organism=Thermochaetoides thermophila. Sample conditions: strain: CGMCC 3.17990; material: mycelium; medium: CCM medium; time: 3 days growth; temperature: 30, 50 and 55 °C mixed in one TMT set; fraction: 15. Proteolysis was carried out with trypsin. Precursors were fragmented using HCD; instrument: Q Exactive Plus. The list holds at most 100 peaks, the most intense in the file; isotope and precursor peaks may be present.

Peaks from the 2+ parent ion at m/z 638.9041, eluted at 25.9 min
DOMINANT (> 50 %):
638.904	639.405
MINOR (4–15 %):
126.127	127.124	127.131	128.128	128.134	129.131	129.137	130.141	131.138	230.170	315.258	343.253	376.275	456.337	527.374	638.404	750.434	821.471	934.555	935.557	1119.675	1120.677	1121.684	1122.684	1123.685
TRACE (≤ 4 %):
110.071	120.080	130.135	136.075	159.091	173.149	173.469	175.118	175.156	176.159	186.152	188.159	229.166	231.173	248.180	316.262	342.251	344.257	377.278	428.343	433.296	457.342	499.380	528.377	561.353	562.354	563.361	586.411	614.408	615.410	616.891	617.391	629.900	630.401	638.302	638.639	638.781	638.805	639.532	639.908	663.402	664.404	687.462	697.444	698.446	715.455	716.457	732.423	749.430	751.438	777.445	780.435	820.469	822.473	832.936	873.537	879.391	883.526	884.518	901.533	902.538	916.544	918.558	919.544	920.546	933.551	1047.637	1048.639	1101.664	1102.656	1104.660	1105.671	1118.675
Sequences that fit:
1. [+229.1629]-ILASTWK[+229.1629] - 99%
Modifications: a TMT 6/10/11-plex tag on the N-terminus and a TMT 6/10/11-plex tag on K7; Calculated monoisotopic mass: 1275.7957 Da; Mass error: -1.6 ppm; Explained intensity: 79%; Bond coverage: 6 of 6; Protein: Histidine biosynthesis trifunctional protein (CTHT_0060690, G0SF38); Measured neutral mass: 1275.794 Da; Residues the ladder does not order: none
Annotated peaks: y1 376.275, y2 562.354, y3 663.402, y4 750.434, y5 821.471, y6 934.555, b1 343.253, b2 456.337, b3 527.374, b4 614.408, b5 715.455, b6 901.533, y4-H2O 732.423, y6-H2O 916.544, b5-H2O 697.444, b6-H2O 883.526, a1 315.258, a2 428.343, a3 499.380, a4 586.411, a5 687.462, a6 873.537, precursor-H2O^2 629.900, precursor^2 638.904, imm W 159.091, intact tag 230.170, reporter ion 126.127, reporter ion 127.124, reporter ion 127.131, reporter ion 128.128, reporter ion 128.134, reporter ion 129.131, reporter ion 129.137, reporter ion 130.135, reporter ion 130.141, reporter ion 131.138, intact tag isotope 231.173, a1 isotope 316.262, b1 isotope 344.257, y1 isotope 377.278, b2 isotope 457.342, b3 isotope 528.377, y2 isotope 563.361, b4 isotope 615.410, precursor-H2O^2 isotope 630.401, precursor^2 isotope 639.405, precursor^2 2nd isotope 639.908, y3 isotope 664.404, b5-H2O isotope 698.446, b5 isotope 716.457, y4 isotope 751.438, y5 isotope 822.473, b6 isotope 902.538, y6 isotope 935.557